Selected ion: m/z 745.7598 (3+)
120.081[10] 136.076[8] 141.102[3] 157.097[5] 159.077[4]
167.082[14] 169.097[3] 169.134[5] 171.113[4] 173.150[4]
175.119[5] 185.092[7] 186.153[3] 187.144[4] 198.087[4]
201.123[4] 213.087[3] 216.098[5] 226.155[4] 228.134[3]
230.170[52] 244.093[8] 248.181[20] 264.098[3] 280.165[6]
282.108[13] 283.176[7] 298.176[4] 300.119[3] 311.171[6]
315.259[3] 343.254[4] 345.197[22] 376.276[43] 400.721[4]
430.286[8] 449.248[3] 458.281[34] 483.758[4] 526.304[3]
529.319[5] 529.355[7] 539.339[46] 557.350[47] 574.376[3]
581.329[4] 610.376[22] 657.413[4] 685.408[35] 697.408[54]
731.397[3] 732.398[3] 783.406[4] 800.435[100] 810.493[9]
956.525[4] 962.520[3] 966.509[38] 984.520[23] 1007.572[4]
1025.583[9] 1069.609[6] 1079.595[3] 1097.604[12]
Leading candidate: [TMT6plex]-DLVQDPSLLGGTISAYK[TMT6plex]
Posterior probability: 0.99
Not ruled out: none found
PTMs: a TMT 6/10/11-plex tag on the N-terminus and a TMT 6/10/11-plex tag on K17 | Molecular formula: C95[13C]8H169N21[15N]2O31 | Share of listed intensity explained: 85% | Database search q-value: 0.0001 | From protein: Gephyrin (Gphn, Q8BUV3) | Position in protein: 41-57 | Protein's organism: Mus musculus | Order taken from the database: P6-S7, G10-T12
Marked peaks: y1 at 376.276 | y2 at 539.339 | y3 at 610.376 | y4 at 697.408 | y5 at 810.493 | y8 at 1025.583 | b1 at 345.197 | b2 at 458.281 | b3 at 557.350 | b4 at 685.408 | b5 at 800.435 | b7 at 984.520 | b8 at 1097.604 | y8-H2O at 1007.572 | b5-NH3 at 783.406 | b7-H2O at 966.509 | b8-H2O at 1079.595 | a2 at 430.286 | a3 at 529.355 | a4 at 657.413 | a7 at 956.525 | a8 at 1069.609 | int. PS-CO at 157.097 | int. GT at 159.077 | int. PS-H2O at 167.082 | int. LG at 171.113 | int. PS at 185.092 | int. GGT-H2O at 198.087 | int. SL at 201.123 | int. DP at 213.087 | int. GGT at 216.098 | int. VQ at 228.134 | int. QD at 244.093 | int. PSL-H2O at 280.165 | int. DPS-H2O at 282.108 | int. PSL at 298.176 | int. DPS at 300.119 | immonium Y at 136.076 | intact tag at 230.170

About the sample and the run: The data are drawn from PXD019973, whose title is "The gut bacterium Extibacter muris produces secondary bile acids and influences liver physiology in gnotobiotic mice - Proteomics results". The sample under study is from Mus musculus. Mice were colonized from birth with the minimal microbiota Oligo-MM with or without Extibacter muris and fed a low-fat or high-fat diet for eight weeks. Liver proteomes were measured by TMT-labelled untargeted proteomics to assess the effect of E. muris colonization. Protein cleavage by trypsin. Instrument for these spectra: Q Exactive HF.